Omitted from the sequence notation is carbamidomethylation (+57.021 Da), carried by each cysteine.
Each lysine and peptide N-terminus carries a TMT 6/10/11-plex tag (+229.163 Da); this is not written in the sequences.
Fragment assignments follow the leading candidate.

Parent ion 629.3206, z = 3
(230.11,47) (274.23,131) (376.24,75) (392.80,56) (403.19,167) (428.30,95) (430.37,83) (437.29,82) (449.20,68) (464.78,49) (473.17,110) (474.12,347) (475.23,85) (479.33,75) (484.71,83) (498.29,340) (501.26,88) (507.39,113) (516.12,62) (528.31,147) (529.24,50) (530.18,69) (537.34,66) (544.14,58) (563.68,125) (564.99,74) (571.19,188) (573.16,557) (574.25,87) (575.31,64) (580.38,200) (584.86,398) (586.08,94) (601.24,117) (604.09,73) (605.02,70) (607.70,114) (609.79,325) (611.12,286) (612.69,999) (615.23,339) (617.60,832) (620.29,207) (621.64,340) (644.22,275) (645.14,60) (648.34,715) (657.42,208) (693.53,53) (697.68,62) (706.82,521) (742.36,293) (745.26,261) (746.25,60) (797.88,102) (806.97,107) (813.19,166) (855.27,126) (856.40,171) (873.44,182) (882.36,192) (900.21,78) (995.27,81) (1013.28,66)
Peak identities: y3 (403.19) | y8-H2O^2 (428.30) | y8^2 (437.29) | b3-H3PO4 (473.17) | y4 (474.12) | y4 isotope (475.23) | y9-H2O^2 (484.71) | b7-H2O^2 (498.29) | b7^2 (507.39) | y10-H2O^2 (528.31) | y10^2 (537.34) | b3 or b8^2 (571.19) | y5 (573.16) | y5 isotope (574.25) | b9-H2O^2 (612.69) | b9^2 (621.64) | y6 (644.22) | y6 isotope (645.14) | b10-H2O^2 (648.34) | b10^2 (657.42) | b11-H2O^2 (697.68) | b11^2 (706.82) | b12^2 (742.36) | y7 (745.26) | y7 isotope (746.25) | b13-H2O^2 (797.88) | b13^2 (806.97) | b5 (813.19) | b14^2 (856.40) | y8 (873.44) | b6 (900.21) | b7 (1013.28)
Top candidate: SS[Phospho]SLESLQTAVAEVR
Assignment confidence: fair, 65%
Lower-ranked matches: S[Phospho]SSLESLQTAVAEVR (speculative, 20%); SSS[Phospho]LESLQTAVAEVR (speculative, 10%)
Taxon: Mus musculus; Observed mass: 1884.940 Da

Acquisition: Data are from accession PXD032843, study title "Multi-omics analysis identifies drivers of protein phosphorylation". Organism(s): Mus musculus. The protease here was trypsin. Precursors were fragmented using CID. Fragments were measured at unit resolution, so match them within 0.5 m/z.